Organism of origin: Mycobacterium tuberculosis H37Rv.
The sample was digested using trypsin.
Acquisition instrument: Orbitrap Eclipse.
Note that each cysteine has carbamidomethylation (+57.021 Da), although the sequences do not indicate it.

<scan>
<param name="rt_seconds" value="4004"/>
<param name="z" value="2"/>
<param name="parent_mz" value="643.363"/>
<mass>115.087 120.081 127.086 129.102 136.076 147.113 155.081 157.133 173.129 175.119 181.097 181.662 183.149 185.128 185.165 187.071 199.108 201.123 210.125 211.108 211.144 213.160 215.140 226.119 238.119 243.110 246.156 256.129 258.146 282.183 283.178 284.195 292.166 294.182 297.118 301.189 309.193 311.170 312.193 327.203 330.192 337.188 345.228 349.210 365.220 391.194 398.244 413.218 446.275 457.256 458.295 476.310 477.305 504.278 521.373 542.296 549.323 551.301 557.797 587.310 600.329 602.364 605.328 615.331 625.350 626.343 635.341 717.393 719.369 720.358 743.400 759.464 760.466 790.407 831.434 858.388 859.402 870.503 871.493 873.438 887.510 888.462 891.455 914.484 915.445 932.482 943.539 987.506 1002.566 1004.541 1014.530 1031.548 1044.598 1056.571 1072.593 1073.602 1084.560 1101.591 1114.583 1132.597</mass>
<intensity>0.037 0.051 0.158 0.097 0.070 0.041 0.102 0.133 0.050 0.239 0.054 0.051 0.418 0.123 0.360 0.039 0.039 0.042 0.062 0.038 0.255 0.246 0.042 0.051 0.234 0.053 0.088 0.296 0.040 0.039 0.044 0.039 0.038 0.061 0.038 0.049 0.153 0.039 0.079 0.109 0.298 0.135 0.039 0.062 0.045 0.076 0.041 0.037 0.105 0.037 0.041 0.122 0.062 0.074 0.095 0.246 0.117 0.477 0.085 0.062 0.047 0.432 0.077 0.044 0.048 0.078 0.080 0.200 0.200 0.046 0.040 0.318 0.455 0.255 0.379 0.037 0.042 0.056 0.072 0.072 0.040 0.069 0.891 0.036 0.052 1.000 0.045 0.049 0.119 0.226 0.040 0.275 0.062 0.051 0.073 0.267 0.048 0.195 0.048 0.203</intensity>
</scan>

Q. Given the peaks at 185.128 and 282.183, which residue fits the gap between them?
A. A residue mass of 97.053, that of proline (P), matches the observed gap of 97.055.

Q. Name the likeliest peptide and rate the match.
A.
#1 LAPLTANTITDR | high

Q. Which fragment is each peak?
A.
  891.46 y(8)
  551.30 y(10)++
  790.41 y(7)
  542.30 y(10)-H2O++
  175.12 y(1)
  1004.54 y(9)
  719.37 y(6)
  1101.59 y(10)
  157.13 a(2)
  185.13 b(2)
  312.19 internal PLT
  605.33 y(5)
  391.19 y(3)
  504.28 y(4)
  873.44 y(8)-H2O
  587.31 y(5)-H2O
  294.18 internal PLT-H2O
  987.51 y(9)-NH3
  1084.56 y(10)-NH3
  282.18 b(3)
Likely also present: VLANQPISLTTK (2+, m/z 642.88): y(1) 147.11, b(2) 213.16, b(3) 284.20, y(3) 349.21, b(4) 398.24, y(5) 549.32, y(7) 759.46